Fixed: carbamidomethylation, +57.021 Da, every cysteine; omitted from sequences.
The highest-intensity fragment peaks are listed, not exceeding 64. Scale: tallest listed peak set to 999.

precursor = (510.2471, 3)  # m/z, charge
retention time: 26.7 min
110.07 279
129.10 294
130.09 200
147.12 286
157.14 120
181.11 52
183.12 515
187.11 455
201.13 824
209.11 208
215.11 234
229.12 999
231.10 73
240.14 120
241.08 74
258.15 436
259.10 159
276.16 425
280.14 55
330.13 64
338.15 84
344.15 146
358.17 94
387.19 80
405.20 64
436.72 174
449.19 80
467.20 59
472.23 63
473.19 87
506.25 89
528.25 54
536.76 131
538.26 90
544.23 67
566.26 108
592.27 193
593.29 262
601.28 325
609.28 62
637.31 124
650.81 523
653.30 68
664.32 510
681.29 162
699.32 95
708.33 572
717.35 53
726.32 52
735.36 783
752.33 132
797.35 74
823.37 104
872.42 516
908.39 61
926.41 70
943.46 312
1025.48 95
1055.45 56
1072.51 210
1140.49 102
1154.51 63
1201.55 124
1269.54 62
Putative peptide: LDVEEAHAASTEEK
Confidence: 99%
PTMs: none
Calculated mass: 1527.7053 Da
Cleavages seen: 13 of 13
Protein: m7GpppX diphosphatase (DCPS, Q96C86)
Protein positions: 15-28
Species: Homo sapiens
Residues the ladder does not order: none
Labelled peaks:
| m/z | ion |
|---|---|
| 110.07 | immonium H |
| 129.10 | y1-H2O |
| 130.09 | y1-NH3 |
| 147.12 | y1 |
| 181.11 | int. AH-CO |
| 187.11 | int. DV-CO |
| 201.13 | a2 |
| 209.11 | int. AH |
| 215.11 | int. DV |
| 229.12 | b2 |
| 231.10 | int. TE |
| 241.08 | int. EE-H2O |
| 258.15 | y2-H2O |
| 259.10 | int. EE |
| 276.16 | y2 |
| 280.14 | int. AHA |
| 330.13 | int. EEA |
| 338.15 | int. EAH |
| 344.15 | int. DVE |
| 358.17 | int. VEE |
| 387.19 | y3-H2O |
| 405.20 | y3 |
| 436.72 | y8(2+) |
| 467.20 | int. EEAH |
| 472.23 | y9(2+) |
| 473.19 | int. DVEE |
| 506.25 | y4 |
| 536.76 | y10(2+) |
| 592.27 | y11-H2O(2+) |
| 593.29 | y5 |
| 601.28 | y11(2+) |
| 650.81 | y12(2+) |
| 664.32 | y6 |
| 699.32 | y13-H2O(2+) |
| 708.33 | y13(2+) |
| 717.35 | y7-H2O |
| 735.36 | y7 |
| 872.42 | y8 |
| 943.46 | y9 |
| 1072.51 | y10 |
| 1201.55 | y11 |

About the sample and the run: Species sampled: Homo sapiens. Frag. method: HCD.